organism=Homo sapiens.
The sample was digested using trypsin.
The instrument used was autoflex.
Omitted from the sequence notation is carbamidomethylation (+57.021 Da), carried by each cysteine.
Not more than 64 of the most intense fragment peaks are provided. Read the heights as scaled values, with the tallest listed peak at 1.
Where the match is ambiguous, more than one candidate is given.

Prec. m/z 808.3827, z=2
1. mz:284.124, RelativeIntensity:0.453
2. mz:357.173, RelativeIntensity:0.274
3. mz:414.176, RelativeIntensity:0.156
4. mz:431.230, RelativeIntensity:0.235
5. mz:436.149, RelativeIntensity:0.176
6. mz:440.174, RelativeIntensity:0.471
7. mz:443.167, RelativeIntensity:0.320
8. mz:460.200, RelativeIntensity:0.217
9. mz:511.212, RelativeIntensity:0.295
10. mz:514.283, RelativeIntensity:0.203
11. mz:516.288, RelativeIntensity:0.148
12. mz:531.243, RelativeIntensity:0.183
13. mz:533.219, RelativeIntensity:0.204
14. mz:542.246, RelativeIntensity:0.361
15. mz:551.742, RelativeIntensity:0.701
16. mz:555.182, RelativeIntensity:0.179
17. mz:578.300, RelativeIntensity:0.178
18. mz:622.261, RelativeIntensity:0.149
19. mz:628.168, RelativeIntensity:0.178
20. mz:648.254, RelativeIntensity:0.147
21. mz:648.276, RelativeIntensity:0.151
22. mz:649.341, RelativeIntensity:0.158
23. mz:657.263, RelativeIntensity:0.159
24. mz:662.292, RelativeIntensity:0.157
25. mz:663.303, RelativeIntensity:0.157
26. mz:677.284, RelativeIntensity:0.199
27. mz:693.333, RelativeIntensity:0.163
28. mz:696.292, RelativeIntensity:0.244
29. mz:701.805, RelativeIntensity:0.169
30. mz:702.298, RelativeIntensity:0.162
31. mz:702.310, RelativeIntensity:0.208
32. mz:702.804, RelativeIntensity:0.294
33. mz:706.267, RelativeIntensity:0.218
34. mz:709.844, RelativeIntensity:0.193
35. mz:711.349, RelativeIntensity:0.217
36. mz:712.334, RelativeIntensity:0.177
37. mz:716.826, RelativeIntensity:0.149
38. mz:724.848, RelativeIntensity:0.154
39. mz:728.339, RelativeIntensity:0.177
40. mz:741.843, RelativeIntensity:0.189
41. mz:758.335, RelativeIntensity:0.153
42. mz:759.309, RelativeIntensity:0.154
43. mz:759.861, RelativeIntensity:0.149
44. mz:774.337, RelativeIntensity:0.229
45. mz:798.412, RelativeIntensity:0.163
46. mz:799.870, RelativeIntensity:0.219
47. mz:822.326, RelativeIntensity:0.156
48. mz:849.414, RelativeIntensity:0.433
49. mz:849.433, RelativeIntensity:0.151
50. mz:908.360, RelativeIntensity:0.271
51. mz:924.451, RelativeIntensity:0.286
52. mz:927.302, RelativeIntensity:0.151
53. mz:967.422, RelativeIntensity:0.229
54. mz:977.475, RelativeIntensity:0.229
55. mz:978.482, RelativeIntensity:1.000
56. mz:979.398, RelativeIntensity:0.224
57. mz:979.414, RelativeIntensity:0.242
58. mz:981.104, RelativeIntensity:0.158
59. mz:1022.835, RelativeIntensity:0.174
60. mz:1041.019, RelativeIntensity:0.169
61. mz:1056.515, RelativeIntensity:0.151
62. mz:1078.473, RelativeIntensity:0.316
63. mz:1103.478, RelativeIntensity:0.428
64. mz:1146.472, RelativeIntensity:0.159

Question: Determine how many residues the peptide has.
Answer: It has 16 residues.

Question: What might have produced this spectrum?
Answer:
1) [Gln->pyro-Glu]-QAGAEAQGAAEAFQQR	0.99

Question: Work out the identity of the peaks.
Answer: 431.23 y(3); 440.17 b(5); 511.21 b(6); 578.30 y(4); 649.34 y(5); 696.29 b(8); 799.87 parent-NH3++; 849.41 y(7); 967.42 b(11); 977.48 y(9)